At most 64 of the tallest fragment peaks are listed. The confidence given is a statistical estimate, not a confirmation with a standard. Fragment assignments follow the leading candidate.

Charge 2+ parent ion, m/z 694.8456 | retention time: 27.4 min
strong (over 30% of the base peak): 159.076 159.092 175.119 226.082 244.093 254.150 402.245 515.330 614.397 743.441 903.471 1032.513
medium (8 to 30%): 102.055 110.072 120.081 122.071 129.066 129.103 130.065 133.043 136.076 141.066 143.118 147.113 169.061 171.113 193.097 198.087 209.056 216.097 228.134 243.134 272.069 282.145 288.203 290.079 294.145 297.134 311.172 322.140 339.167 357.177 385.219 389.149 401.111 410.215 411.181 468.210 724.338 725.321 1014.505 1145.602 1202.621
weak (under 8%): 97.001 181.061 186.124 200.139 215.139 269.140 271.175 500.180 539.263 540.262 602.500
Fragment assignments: 102.06 Imm-E | 133.04 Imm-C(cam) | 143.12 internal GI-CO | 159.08 a1 | 171.11 internal GI | 175.12 y1 | 200.14 internal IN-CO | 215.14 internal IE-CO | 216.10 a2 | 226.08 b2-H2O | 228.13 internal IN | 243.13 internal IE | 244.09 b2 | 271.18 y2-NH3 | 272.07 internal EC(+57.02)-H2O | 288.20 y2 | 290.08 internal EC(+57.02) | 339.17 b3-H2O | 357.18 b3 | 385.22 y3-NH3 | 389.15 internal C(+57.02)EV | 402.25 y3 | 468.21 b4-H2O | 515.33 y4 | 614.40 y5 | 743.44 y6 | 903.47 y7 | 1014.51 y8-H2O | 1032.51 y8 | 1145.60 y9 | 1202.62 y10
Proposed sequence: E(+57.02)GIEC(+57.02)EVINLR - 0.80; or (+57.02)-EGIEC(+57.02)EVINLR - 0.10
The peaks do not settle the modification site.
Protein: Pyruvate dehydrogenase E1 component subunit beta, mitochondrial (Pdhb, Q9D051) | Residues: 259-269 | Neutral mass: 1387.677 Da

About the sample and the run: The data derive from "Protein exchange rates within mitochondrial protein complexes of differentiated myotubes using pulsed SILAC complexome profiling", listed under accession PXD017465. Species sampled: Mus musculus. Sample details: strain: C2C12; material: differentiated myotubes, mitochondrial fraction; treatment: pulsed SILAC heavy arginine and lysine; time: 7 hours labelling. The proteins had been digested by trypsin. Fragment spectra were generated by HCD and measured on Q Exactive.